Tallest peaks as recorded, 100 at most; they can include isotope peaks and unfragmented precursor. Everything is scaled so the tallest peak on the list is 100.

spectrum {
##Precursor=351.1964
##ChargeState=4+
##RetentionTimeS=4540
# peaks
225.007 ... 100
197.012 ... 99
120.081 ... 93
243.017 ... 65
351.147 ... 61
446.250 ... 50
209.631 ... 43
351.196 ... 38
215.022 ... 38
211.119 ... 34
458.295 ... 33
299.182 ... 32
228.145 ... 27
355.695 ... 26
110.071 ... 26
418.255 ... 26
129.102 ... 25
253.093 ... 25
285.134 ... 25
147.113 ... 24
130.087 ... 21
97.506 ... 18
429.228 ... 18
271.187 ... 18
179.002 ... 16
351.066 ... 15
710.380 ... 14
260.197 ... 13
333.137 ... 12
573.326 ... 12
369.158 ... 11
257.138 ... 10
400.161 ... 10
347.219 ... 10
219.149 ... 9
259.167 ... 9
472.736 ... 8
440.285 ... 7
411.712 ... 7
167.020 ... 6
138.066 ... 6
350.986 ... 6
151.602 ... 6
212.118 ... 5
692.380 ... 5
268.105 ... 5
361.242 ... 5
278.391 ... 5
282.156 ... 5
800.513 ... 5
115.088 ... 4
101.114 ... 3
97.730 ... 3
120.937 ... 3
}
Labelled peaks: 147.113 -> y1, 260.197 -> y2, 361.242 -> y3, 458.295 -> y4, 573.326 -> y5, 710.380 -> y6, 355.695 -> y6²⁺, 429.228 -> y7²⁺, 228.145 -> b2, 299.182 -> b3, 446.250 -> b4, 692.380 -> b6, 472.736 -> b8²⁺, 129.102 -> y1-H2O, 130.087 -> y1-NH3, 440.285 -> y4-H2O, 211.119 -> b2-NH3, 282.156 -> b3-NH3, 271.187 -> a3, 418.255 -> a4, 351.196 -> prec⁴⁺, 253.093 -> internal HD, 257.138 -> internal FH-CO, 285.134 -> internal FH, 400.161 -> internal FHD, 110.071 -> imm H, 120.081 -> imm F
Top hit: ARAFVFHDPTLK
Assignment confidence: 99%
PTMs: none; Formula: C66H100N18O16; Calculated mass: 1400.7565 Da; Bond coverage: 10 of 11; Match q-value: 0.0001; Protein: Mitochondrial RNA binding protein 1 (C3747_69g186, A0A2V2WP55); Precursor neutral mass: 1400.756 Da; Residues the ladder does not order: A1-R2

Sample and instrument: Species listed for the study: Leishmania tarentolae and Trypanosoma cruzi cruzi. Digest: trypsin. The data come from Q Exactive.